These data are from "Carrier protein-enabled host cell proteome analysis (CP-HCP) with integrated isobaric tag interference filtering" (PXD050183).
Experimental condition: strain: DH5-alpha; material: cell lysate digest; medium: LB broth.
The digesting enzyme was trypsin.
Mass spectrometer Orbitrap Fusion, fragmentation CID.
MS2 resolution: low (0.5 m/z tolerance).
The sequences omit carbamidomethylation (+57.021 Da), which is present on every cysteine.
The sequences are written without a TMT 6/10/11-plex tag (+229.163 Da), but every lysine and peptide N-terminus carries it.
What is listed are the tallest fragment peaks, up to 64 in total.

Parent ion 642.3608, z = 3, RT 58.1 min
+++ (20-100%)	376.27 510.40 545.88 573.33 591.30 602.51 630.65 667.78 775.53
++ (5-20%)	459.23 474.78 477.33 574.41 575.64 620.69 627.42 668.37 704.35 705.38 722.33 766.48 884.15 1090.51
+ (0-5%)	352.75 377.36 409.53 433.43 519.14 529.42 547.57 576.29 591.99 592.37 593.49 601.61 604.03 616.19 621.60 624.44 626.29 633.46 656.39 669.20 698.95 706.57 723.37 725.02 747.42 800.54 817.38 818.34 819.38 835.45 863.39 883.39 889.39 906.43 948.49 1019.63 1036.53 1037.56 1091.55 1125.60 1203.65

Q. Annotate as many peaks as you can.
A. 376.27 (y1 +K); 477.33 (y2 +T); 591.30 (y3 +N); 722.33 (y4 +M); 835.45 (y5 +L); 906.43 (y6 +A); 656.39 (b5); 819.38 (b6 +Y); 948.49 (b7 +E); 474.78 (b7++); 1019.63 (b8 +A); 510.40 (b8++); 1090.51 (b9 +A); 545.88 (b9++); 1203.65 (b10 +L); 602.51 (b10++); 667.78 (b11++ +M); 775.53 (b13++ +NT); 459.23 (y2-H2O); 573.33 (y3-H2O); 704.35 (y4-H2O); 817.38 (y5-H2O); 377.36 (y1 isotope); 723.37 (y4 isotope); 1091.55 (b9 isotope)

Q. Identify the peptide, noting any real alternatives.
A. GQIGAYEAALMNTK 0.99